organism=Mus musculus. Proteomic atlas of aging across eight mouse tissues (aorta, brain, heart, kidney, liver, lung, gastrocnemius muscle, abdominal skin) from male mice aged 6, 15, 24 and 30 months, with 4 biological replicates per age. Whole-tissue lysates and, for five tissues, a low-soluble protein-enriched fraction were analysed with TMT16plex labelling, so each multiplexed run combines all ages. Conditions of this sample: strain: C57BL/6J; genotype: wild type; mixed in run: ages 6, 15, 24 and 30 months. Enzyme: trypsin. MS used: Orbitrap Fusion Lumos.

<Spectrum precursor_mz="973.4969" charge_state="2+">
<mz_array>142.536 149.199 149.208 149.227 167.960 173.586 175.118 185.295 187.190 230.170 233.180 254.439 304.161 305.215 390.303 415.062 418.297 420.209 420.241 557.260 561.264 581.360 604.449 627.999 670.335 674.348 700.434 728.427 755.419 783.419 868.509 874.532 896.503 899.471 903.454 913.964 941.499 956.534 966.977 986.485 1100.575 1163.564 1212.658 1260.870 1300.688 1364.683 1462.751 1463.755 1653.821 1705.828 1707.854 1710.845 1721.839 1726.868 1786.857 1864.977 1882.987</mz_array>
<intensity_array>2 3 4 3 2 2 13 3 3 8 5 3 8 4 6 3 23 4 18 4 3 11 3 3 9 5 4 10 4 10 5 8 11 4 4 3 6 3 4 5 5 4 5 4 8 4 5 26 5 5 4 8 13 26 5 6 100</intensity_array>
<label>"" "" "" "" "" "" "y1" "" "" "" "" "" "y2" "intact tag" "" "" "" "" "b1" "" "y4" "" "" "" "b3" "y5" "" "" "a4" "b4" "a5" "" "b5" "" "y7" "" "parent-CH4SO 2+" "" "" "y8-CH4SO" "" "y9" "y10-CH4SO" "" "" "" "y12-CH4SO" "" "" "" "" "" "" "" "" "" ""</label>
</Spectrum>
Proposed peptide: [TMTpro]-DYSLIM[Oxidation]QTLQEER
Conf.: very high, 99%
Chemical formula: C77[13C]7H137N19[15N]2O29S
Calculated monoisotopic mass: 1944.9787 Da
Error: +0.3 ppm
Matched intensity: 25%
Bonds covered: 9 of 12
Source protein: Transmembrane and coiled-coil domains protein 1 (Tmcc1, Q69ZZ6)
Measured neutral mass: 1944.979 Da
Residues whose order the peaks leave open: Y2-S3, Q7-T8, Q10-E11